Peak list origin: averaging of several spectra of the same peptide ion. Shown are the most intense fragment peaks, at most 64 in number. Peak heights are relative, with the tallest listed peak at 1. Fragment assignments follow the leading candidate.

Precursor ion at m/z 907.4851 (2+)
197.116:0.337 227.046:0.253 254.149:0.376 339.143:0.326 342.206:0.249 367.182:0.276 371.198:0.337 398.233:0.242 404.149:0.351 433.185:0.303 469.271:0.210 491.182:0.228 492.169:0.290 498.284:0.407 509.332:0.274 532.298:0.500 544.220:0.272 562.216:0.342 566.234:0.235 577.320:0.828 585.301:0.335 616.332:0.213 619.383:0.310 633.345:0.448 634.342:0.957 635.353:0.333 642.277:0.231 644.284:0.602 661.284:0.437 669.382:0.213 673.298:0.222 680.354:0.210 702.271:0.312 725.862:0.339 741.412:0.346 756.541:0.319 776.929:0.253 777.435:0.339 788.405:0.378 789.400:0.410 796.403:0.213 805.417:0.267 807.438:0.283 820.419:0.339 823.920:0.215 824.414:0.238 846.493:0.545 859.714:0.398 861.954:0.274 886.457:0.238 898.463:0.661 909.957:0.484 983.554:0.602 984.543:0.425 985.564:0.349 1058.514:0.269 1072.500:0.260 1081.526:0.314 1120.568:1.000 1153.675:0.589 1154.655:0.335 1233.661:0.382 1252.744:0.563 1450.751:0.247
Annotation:
* 254.149 = internal-VGP
* 404.149 = b4
* 491.182 = b5
* 562.216 = b6
* 577.320 = y5
* 634.342 = y6
* 635.353 = y6 13C
* 661.284 = b7
* 741.412 = y15++
* 776.929 = y16++
* 777.435 = y16++ 13C
* 846.493 = y8
* 898.463 = prec-H2O++
* 983.554 = y9
* 984.543 = y9 13C
* 1081.526 = b11
Candidates:
1. TC[+57.0215]AASAVGLHLVGPLGYK	99%
Mods: carbamidomethylation on C2
Molecular formula: C81H132N22O23S
Share of listed intensity explained: 31%
Bond coverage: 11 of 17
Residues whose order the peaks leave open: T1-C2, G8-L9, P14-K18

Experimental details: Sampled organism(s): Zea mays. Fragmented by CID.